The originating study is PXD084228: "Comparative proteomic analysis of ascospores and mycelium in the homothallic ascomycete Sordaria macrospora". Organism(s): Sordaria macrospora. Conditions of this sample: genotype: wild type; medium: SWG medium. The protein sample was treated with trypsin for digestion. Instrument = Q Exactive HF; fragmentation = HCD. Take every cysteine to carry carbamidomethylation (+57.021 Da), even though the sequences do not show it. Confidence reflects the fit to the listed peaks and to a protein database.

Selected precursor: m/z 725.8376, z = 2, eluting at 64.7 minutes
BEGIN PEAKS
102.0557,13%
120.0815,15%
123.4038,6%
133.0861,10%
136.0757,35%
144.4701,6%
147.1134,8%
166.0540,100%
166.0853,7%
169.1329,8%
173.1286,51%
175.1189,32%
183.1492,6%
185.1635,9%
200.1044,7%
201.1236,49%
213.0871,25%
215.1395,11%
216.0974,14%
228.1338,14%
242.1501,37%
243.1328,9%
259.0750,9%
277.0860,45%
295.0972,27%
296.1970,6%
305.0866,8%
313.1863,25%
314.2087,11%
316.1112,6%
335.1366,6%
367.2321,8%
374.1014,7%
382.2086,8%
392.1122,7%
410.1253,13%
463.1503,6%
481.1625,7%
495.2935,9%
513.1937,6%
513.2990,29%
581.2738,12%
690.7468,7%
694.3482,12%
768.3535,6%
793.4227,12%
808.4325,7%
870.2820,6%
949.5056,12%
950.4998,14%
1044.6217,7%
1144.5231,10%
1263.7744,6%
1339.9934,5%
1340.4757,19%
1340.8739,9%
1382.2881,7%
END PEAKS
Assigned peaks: 166.0540 [y(1)] | 295.0972 [y(2)] | 410.1253 [y(3)] | 481.1625 [y(4)] | 201.1236 [b(2)] | 314.2087 [b(3)] | 277.0860 [y(2)-H2O] | 392.1122 [y(3)-H2O] | 463.1503 [y(4)-H2O] | 296.1970 [b(3)-H2O] | 495.2935 [b(5)-H2O] | 173.1286 [a(2)] | 200.1044 [internal QA] | 215.1395 [internal LE-CO] | 216.0974 [internal SQ] | 242.1501 [internal IQ] | 243.1328 [internal LE] | 313.1863 [internal IQA] | 102.0557 [imm E]
Best candidate: SIIQALESQADEM(+15.99) (very likely)
PTMs: oxidation on M13
Monoisotopic mass: 1449.6657 Da
Share of listed intensity explained: 52%
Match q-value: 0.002
Source protein: 2-isopropylmalate synthase (SMACR_05453, A0A8S8ZLV2)
Residues whose order the peaks leave open: S1-I2, Q4-Q9